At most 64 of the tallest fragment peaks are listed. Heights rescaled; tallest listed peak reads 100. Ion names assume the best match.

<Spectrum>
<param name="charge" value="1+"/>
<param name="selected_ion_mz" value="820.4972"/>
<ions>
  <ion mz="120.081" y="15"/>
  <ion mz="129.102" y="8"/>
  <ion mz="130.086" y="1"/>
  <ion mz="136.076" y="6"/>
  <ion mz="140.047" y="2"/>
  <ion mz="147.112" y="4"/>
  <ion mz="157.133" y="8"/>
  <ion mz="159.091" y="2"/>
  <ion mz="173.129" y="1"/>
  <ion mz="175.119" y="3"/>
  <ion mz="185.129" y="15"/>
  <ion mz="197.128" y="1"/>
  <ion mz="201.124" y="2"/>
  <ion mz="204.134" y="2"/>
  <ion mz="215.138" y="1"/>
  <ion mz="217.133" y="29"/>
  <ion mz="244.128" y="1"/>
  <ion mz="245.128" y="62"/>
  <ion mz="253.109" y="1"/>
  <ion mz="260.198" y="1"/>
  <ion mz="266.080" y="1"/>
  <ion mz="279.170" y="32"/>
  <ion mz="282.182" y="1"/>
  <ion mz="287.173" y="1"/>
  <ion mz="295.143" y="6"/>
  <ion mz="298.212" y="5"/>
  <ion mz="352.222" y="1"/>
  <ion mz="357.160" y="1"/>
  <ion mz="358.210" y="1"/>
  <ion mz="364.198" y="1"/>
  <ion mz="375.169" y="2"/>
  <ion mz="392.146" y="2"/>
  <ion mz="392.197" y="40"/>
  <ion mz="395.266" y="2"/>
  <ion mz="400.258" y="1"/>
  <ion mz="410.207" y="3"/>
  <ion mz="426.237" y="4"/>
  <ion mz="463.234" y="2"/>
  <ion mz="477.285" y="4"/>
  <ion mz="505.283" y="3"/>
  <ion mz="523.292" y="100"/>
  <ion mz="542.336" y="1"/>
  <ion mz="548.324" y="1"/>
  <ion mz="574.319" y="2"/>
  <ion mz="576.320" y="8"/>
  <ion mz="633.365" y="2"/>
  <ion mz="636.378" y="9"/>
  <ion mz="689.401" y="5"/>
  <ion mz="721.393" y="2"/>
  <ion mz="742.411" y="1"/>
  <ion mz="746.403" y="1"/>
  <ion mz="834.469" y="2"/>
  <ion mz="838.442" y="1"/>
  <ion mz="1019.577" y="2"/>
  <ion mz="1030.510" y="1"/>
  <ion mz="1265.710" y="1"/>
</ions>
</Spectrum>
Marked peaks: 279.170 (y2), 426.237 (y3), 523.292 (y4), 636.378 (y5), 185.129 (b2), 298.212 (b3), 395.266 (b4), 542.336 (b5), 689.401 (b6), 505.283 (y4-H2O), 157.133 (a2), 217.133 (int PF-CO), 245.128 (int PF), 295.143 (int FF), 358.210 (int IPF), 392.197 (int PFF), 120.081 (immonium F)
Top candidate: AIIPFFI (weak, 50%); else AILPFFI (weak, 50%)

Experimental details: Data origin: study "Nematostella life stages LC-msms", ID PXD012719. This one is from Nematostella vectensis. Digestion protease: trypsin. Instrument of acquisition: Q Exactive. Where isotope peaks gave a fragment's charge, it was converted to its singly charged m/z.